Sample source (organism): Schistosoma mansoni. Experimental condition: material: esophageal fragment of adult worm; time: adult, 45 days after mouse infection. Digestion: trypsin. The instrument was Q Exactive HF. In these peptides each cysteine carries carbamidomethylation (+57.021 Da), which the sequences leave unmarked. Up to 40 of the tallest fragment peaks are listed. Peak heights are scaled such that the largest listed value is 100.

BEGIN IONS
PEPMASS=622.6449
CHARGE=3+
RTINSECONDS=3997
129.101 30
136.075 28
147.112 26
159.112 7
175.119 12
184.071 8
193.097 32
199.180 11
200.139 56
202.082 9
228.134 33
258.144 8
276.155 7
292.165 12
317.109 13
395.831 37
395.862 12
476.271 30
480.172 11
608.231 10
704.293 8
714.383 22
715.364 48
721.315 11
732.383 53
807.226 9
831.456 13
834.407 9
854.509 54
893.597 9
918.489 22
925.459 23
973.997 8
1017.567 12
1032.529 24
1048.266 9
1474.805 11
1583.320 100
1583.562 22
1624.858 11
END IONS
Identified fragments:
- y1-H2O, 129.101
- Imm-Y, 136.075
- y1, 147.112
- y2-H2O, 258.144
- y2, 276.155
- b3, 317.109
- y4, 476.271
- b4, 480.172
- b5, 608.231
- b6-NH3, 704.293
- y6-H2O, 714.383
- y6-NH3, 715.364
- b6, 721.315
- y6, 732.383
- y7, 831.456
- y8, 918.489
- y9, 1032.529
Interpretation: DSNYQLLNSVQQSLEK (99%)
Modifications: none | Share of listed intensity explained: 42% | Bonds covered: 11 of 15 | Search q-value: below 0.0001 | Protein match: Glutamate dehydrogenase (G4LYZ1) | Location: 437-452 | Stretches of unproven order: D1-N3, S13-L14